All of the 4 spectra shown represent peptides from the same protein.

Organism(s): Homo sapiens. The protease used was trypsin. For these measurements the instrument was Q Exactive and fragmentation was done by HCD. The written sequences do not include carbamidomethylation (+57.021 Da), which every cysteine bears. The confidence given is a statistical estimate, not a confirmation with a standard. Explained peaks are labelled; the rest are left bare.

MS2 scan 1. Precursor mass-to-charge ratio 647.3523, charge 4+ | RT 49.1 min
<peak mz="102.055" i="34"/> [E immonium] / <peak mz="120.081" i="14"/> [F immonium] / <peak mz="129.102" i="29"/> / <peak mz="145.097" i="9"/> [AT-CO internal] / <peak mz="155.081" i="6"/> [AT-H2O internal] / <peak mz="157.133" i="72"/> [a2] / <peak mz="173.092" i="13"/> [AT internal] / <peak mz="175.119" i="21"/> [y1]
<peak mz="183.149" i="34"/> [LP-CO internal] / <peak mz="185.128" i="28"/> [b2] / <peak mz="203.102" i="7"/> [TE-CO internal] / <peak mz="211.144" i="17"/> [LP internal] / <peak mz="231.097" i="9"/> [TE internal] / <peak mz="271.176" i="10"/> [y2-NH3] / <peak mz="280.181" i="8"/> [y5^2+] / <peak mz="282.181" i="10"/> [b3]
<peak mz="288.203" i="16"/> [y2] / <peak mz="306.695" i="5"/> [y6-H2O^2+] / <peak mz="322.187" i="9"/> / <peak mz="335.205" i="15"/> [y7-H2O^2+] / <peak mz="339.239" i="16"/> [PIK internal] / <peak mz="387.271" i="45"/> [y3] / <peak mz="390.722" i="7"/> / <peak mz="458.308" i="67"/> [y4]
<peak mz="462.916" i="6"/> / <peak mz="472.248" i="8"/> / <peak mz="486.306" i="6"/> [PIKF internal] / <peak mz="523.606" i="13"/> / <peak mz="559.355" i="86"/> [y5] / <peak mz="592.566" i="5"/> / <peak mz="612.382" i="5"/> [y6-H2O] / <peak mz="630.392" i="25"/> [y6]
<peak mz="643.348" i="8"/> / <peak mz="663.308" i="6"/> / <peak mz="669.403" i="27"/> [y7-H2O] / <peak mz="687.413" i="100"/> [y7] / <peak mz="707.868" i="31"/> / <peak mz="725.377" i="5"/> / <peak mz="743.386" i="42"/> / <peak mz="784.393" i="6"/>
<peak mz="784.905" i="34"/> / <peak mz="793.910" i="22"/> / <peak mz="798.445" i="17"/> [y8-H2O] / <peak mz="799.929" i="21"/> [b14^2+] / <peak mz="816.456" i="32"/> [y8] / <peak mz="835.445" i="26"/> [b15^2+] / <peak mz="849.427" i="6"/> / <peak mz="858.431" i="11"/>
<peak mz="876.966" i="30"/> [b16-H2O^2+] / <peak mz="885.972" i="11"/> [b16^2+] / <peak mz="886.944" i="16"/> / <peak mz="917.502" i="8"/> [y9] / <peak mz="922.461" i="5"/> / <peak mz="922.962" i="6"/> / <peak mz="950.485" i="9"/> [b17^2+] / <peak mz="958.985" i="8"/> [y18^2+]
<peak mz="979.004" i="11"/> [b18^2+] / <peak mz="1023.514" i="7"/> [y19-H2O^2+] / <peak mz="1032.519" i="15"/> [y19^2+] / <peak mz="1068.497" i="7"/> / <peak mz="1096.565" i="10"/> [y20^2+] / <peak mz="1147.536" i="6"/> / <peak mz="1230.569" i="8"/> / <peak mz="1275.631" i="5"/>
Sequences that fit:
  ALPIKFTEGLRNEEATEGATAVLR: 99%

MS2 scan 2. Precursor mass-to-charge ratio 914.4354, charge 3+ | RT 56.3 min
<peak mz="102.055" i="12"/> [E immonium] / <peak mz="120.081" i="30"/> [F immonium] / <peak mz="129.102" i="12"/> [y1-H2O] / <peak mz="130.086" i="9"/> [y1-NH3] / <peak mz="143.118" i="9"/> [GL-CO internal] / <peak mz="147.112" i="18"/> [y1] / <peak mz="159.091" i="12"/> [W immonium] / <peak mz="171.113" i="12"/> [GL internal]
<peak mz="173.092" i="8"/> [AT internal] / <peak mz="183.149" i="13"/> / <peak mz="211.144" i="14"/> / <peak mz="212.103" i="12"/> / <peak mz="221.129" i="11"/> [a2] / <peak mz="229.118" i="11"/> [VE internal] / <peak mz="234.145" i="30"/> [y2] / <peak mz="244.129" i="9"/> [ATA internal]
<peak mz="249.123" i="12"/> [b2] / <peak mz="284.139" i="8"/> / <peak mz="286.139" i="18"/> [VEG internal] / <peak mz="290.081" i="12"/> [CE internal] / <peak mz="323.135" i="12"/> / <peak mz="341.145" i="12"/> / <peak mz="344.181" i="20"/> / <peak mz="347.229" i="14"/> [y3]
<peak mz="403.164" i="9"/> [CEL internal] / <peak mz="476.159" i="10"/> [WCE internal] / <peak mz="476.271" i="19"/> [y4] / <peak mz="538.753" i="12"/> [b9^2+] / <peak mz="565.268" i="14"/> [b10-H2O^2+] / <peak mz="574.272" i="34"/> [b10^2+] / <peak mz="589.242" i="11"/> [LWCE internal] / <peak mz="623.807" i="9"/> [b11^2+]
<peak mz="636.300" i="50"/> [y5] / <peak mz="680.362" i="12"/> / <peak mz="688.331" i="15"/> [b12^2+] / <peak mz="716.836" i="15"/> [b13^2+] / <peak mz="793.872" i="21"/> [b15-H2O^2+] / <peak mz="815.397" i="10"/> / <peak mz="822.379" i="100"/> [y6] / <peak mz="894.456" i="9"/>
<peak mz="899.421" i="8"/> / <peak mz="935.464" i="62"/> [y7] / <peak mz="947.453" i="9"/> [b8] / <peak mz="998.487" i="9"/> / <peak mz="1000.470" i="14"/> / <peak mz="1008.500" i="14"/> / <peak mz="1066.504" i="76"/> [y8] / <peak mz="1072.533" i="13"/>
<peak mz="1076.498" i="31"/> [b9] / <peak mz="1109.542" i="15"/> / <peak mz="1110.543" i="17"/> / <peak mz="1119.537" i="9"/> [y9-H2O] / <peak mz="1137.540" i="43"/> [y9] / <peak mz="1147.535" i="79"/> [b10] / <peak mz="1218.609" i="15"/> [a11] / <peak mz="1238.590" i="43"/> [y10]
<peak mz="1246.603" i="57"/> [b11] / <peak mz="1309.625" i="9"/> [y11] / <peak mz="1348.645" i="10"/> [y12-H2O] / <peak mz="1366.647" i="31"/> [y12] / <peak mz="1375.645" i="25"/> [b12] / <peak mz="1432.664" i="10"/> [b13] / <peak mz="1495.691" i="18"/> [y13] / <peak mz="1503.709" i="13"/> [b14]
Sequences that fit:
  FTEGLRNEEAVEGATAMLWCELSK: 99%

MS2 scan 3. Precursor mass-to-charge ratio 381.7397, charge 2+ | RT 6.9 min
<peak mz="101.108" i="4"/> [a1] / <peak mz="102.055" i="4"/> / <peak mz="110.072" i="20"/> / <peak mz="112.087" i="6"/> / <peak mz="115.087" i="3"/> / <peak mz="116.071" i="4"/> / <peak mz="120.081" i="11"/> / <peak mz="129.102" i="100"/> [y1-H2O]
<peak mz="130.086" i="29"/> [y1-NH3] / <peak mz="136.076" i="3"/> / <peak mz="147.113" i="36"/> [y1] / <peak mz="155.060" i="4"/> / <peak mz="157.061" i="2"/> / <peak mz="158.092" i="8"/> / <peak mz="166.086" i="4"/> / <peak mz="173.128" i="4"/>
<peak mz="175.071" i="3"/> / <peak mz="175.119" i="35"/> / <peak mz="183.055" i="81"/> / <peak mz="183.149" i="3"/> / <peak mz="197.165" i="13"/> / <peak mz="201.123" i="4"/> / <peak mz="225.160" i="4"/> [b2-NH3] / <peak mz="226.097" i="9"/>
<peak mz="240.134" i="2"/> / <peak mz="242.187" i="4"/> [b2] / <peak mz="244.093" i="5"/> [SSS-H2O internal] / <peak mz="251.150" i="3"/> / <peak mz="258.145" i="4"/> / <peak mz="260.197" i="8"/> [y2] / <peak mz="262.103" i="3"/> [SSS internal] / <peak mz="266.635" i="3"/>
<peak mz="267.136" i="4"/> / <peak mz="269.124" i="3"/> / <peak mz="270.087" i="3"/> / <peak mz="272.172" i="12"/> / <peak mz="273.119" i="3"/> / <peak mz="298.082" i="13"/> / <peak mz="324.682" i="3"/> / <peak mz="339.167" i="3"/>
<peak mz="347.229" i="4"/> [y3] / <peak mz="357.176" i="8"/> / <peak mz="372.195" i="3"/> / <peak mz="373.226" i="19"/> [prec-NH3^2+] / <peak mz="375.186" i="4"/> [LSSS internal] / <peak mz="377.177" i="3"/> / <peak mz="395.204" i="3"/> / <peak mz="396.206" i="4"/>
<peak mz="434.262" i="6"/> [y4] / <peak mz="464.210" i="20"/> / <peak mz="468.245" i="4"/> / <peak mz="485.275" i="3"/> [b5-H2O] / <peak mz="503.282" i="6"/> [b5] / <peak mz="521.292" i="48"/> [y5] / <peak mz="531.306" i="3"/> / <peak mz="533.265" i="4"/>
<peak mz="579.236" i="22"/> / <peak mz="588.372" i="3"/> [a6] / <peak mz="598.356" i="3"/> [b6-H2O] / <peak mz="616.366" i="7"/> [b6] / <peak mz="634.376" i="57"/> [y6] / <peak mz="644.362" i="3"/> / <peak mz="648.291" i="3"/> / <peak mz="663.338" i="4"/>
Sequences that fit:
  KLSSSLK: 99%

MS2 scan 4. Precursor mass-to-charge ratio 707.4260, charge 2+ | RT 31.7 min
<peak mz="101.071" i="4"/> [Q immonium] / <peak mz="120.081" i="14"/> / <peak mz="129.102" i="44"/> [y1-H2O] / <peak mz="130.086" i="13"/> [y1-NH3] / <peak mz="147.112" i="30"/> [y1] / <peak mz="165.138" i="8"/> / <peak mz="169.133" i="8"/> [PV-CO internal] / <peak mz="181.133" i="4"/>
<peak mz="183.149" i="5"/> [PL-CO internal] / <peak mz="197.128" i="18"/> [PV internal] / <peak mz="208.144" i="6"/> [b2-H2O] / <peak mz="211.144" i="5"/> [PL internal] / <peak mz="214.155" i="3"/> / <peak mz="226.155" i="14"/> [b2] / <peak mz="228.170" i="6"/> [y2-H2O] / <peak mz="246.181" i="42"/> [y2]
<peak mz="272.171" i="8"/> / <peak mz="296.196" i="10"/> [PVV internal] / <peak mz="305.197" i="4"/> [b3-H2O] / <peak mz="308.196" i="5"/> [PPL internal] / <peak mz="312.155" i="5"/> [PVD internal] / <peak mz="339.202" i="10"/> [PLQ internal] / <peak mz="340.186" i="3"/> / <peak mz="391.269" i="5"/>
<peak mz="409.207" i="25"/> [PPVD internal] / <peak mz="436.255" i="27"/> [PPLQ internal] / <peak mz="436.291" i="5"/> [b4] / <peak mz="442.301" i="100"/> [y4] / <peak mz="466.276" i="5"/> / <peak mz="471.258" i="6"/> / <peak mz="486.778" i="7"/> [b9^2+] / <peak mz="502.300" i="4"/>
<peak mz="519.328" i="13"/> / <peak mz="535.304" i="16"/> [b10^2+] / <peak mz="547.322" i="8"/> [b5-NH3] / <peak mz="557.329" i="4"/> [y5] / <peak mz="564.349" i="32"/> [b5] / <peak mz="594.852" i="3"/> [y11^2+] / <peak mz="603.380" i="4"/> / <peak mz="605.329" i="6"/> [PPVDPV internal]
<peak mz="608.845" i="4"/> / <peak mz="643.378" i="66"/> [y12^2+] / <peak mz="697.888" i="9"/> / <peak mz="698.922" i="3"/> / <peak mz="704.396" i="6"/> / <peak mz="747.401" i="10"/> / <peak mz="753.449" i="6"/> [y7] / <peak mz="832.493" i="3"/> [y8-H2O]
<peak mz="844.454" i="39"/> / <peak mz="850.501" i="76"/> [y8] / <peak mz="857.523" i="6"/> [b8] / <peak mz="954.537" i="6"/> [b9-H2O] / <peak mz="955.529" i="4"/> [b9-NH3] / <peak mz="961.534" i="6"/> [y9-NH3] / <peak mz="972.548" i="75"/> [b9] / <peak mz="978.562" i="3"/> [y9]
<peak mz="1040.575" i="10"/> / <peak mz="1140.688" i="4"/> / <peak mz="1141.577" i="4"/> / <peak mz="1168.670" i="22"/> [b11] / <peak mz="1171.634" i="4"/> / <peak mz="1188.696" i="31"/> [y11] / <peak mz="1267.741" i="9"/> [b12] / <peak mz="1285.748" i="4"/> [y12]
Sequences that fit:
  KPPLQPPVDPVVK: 99%

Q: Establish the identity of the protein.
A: Obscurin (OBSCN, Q5VST9).